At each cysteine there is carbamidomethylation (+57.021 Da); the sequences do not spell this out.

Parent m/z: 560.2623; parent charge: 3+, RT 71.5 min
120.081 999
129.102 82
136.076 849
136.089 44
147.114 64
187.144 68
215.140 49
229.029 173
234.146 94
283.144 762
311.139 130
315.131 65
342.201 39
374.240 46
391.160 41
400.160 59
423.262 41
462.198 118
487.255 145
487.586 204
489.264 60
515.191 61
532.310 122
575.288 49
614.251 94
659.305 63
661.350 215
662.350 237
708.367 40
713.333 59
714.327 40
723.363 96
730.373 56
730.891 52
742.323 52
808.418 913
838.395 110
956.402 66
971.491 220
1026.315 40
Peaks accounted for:
147.114 y1+
374.240 y3+
489.264 y4+
723.363 y6+
838.395 y7+
659.305 y11++
614.251 b5+
713.333 b6+
956.402 b8+
129.102 y1-H2O+
400.160 internal DFH
120.081 imm. F
136.076 imm. Y
Plausible peptides:
  VDFHDVQDYADNIK (confidence 99%)
Formula: C74H107N19O26
Theoretical neutral mass: 1677.7635 Da
Error: +1.0 ppm
Intensity explained: 39%
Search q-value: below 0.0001
Organism: Homo sapiens

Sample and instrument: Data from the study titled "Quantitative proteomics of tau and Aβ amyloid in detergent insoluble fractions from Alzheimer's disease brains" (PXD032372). Organism: Homo sapiens. Experimental condition: material: frontal cortex; clinical group: Alzheimer's disease. Peptides were generated by digestion with trypsin. Instrument and fragmentation method: Orbitrap Eclipse, HCD.